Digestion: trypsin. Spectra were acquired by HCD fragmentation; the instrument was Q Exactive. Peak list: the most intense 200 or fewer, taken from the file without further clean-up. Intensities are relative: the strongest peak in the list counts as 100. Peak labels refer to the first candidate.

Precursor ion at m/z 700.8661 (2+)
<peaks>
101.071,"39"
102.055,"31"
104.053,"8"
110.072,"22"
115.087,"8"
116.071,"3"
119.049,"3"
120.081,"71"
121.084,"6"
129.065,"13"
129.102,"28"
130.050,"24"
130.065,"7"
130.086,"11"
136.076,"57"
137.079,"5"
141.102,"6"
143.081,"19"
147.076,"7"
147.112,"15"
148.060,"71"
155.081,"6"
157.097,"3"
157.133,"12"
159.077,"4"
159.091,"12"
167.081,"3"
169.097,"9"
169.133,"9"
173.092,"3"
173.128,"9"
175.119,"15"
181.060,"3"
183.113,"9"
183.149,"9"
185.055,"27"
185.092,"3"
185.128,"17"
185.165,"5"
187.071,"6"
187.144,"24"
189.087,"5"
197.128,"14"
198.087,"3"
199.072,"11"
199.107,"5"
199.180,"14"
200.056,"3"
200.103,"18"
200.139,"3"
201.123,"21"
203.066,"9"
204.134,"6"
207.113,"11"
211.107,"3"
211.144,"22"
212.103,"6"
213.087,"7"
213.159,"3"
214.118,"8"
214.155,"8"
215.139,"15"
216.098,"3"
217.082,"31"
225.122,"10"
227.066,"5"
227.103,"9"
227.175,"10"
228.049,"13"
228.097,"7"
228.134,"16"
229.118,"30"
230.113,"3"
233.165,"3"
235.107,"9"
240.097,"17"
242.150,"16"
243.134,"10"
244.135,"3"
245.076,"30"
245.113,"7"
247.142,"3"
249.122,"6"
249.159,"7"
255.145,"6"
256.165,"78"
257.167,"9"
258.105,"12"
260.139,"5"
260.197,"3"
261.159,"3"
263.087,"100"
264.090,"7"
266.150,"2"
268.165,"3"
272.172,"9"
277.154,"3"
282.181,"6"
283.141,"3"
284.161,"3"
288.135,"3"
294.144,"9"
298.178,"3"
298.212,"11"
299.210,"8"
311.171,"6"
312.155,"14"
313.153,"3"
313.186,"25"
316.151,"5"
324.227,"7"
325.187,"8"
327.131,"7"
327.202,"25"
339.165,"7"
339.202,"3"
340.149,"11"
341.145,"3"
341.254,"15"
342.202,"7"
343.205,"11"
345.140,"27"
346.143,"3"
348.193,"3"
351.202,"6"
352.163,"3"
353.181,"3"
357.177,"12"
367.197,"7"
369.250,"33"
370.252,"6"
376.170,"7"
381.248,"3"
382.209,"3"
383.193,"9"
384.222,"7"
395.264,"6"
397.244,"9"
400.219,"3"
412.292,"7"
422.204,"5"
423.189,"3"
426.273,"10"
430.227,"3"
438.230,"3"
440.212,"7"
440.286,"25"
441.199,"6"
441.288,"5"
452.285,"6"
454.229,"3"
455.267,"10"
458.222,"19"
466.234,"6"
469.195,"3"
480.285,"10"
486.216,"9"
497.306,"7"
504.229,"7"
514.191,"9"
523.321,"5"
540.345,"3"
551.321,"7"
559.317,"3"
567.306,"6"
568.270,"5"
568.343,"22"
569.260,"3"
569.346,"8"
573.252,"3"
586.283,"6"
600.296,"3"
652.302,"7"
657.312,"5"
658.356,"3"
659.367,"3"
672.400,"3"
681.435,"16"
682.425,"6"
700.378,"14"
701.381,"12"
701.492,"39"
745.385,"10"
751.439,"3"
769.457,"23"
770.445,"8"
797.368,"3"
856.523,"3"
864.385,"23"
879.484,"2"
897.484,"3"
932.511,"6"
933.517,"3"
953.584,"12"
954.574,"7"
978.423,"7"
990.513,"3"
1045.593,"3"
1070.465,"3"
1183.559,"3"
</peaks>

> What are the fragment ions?
148.06 -> y1 +E, 263.09 -> y2 +D, 376.17 -> y3 +L, 504.23 -> y4 +Q, 143.08 -> b2 +AA, 256.17 -> b3 +L, 369.25 -> b4 +L, 440.29 -> b5 +A, 568.34 -> b6 +Q, 681.44 -> b7 +L, 130.05 -> y1-H2O, 245.08 -> y2-H2O, 486.22 -> y4-H2O, 551.32 -> b6-NH3, 751.44 -> b8-NH3, 115.09 -> a2, 341.25 -> a4, 412.29 -> a5, 298.21 -> int. ALL, 313.19 -> int. LAQ, 327.13 -> int. SEQ-H2O, 345.14 -> int. SEQ, 357.18 -> int. QLD, 400.22 -> int. AQLS, 426.27 -> int. LLAQ, 458.22 -> int. QLSE, 101.07 -> imm(Q), 102.06 -> imm(E), 257.17 -> b3 isotope, 264.09 -> y2 isotope, 346.14 -> int. SEQ isotope, 370.25 -> b4 isotope, 441.29 -> b5 isotope, 569.35 -> b6 isotope

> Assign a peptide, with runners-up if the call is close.
AALLAQLSEQLDE
Probability: 99%